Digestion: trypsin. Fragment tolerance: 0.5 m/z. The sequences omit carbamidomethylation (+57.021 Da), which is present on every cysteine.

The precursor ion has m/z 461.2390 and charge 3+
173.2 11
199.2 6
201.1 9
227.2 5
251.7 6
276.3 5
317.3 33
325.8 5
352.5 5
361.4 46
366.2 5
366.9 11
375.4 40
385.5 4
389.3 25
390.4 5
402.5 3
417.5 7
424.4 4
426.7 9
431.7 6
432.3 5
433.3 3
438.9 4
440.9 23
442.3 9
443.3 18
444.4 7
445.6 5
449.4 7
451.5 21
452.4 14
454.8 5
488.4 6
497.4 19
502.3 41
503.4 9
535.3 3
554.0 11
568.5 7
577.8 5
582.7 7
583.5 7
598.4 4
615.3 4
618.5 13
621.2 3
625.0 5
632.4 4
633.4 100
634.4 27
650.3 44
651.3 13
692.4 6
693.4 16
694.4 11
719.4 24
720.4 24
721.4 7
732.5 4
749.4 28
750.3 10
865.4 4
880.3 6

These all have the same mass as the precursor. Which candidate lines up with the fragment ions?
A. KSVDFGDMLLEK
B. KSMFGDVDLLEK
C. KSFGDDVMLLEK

Chosen: C (KSFGDDVMLLEK). Counting the matched b and y ions gives 16 for A, 11 for B and 20 for C.

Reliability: near certain, 99%
Matched peaks:
y4++ 251.7
y2+ 276.3
b6++ 325.8
y6++ 366.9
b7++ 375.4
y3+ 389.3
y3+ 13C 390.4
y7++ 424.4
b8++ 440.9
b9++ 497.4
y4+ 502.3
y4+ 13C 503.4
b5+ 535.3
b10++ 554.0
y5-H2O+ 615.3
b11++ or y11-H2O++ 618.5
y5+ 633.4
y5+ 13C 634.4
b6+ 650.3
b6+ 13C 651.3
y6+ 732.5
b7+ 749.4
b7+ 13C 750.3
b8+ 880.3